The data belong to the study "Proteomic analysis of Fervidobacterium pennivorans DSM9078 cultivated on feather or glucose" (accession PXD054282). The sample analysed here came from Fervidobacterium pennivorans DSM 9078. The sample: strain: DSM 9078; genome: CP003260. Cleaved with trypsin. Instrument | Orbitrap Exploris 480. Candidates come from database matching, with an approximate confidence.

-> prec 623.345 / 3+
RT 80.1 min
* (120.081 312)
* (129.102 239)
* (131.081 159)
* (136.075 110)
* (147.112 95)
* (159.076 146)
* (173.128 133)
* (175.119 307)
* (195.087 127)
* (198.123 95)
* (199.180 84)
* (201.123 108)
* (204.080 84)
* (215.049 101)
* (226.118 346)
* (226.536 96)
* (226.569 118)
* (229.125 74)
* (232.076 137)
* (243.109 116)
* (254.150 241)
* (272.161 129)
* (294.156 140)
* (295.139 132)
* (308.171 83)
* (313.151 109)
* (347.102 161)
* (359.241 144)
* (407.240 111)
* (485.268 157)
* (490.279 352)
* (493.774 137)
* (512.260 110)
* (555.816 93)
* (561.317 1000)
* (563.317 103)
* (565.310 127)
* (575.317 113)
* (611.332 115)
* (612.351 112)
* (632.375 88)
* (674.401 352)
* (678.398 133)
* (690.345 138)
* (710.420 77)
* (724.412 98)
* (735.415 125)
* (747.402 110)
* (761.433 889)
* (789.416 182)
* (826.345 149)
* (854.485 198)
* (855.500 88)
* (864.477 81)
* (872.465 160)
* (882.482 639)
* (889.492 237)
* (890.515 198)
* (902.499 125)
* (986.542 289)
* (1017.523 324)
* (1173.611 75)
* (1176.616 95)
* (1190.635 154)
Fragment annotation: {"y5+": 561.317, "y7+": 761.433, "b9+": 882.482, "y4+": 490.279, "y6+": 674.401, "internal PQ": 226.118, "F immonium": 120.081, "y1+": 175.119, "y9+": 986.542, "b3-H2O+": 254.150, "y8+": 889.492, "a9+": 854.485, "y8-NH3+": 872.465, "a2+": 131.081, "y9-NH3++": 485.268, "y11+": 1190.635, "b2+": 159.076, "y3+": 359.241, "internal VGH": 294.156, "y9++": 493.774, "b7+": 678.398, "internal SI-CO": 173.128, "internal PQS-H2O": 295.139, "b3+": 272.161, "b6+": 565.310, "internal GH": 195.087, "b8+": 735.415, "internal IVGH": 407.240, "internal PQS": 313.151, "internal SI": 201.123, "b12-H2O+": 1176.616, "internal PQ-CO": 198.123, "internal GHI": 308.171, "b9-H2O+": 864.477, "y11-NH3+": 1173.611}
Peptide call: GTIVGHIGFPQSIAMIAR (prob. 99%)
Mods: none
Formula: C84H138N24O22S
Calculated mass: 1867.0138 Da
Intensity explained: 69%
Backbone bonds with an ion: 13 of 17
Taxon: Fervidobacterium pennivorans
Precursor neutral mass: 1867.013 Da